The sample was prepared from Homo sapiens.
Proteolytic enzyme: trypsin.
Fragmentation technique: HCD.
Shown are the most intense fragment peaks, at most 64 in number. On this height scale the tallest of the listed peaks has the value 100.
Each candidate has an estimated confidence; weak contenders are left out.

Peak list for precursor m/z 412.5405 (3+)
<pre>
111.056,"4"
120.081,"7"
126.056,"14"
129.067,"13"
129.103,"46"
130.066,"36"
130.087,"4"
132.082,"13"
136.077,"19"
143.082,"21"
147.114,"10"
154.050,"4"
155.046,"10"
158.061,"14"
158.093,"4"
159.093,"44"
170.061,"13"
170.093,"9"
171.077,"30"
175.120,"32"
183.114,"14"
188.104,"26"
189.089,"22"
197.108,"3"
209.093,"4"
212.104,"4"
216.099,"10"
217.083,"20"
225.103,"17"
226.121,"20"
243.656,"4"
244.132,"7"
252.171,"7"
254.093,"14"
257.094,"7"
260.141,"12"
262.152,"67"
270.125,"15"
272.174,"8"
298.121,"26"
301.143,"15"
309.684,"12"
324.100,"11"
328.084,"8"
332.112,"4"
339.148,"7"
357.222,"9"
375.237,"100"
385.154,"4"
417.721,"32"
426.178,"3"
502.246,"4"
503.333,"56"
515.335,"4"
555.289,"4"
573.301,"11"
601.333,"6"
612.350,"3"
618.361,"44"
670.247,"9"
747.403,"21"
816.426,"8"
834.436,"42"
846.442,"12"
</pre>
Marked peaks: 375.237 -> y3, 262.152 -> y2, 503.333 -> y4, 159.093 -> W immonium, 618.361 -> y5, 834.436 -> y7, 175.120 -> y1, 417.721 -> y7 2+, 188.104 -> a2, 189.089 -> internal-SE-CO, 747.403 -> y6, 217.083 -> internal-SE, 309.684 -> y5 2+, 216.099 -> b2, 357.222 -> y3-H2O, 816.426 -> y7-H2O, 244.132 -> internal-N[Deamidated]K, 252.171 -> y4 2+, 601.333 -> y5-NH3, 243.656 -> y4-NH3 2+, 158.093 -> y1-NH3, 332.112 -> internal-SEN[Deamidated], 385.154 -> b3-NH3, 502.246 -> y8-NH3 2+
Leading candidate: NTWSEN[Deamidated]KLSR
How sure: 0.99
Alternative assignments: nothing close
Mods: deamidation on N6; Formula: C52H82N16O19; Monoisotopic mass: 1234.5942 Da; Explained intensity: 54%; Backbone bonds with an ion: 8 of 9; Protein match: Proline-rich protein PRCC (PRCC, Q92733); Protein positions: 473-482; Taxon: Homo sapiens; Residues whose order the peaks leave open: N1-T2